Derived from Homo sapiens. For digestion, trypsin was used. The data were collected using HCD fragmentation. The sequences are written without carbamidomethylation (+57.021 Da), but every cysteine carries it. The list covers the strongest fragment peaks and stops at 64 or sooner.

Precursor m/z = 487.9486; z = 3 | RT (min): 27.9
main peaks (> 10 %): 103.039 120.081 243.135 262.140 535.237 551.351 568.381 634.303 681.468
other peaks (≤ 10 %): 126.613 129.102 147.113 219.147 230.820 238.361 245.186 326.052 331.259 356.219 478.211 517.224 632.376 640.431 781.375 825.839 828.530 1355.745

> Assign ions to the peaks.
y1 at 147.11, y2 at 262.14, y4 at 478.21, y5 at 535.24, y6 at 634.30, y7 at 781.38, b5 at 568.38, b6 at 681.47, b7 at 828.53, y1-H2O at 129.10, y5-H2O at 517.22, b5-NH3 at 551.35, Imm-F at 120.08

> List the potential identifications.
{"KVLINLFVGTDDK": "near certain"}

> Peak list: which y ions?
y1, y2, y4, y5, y6 and y7.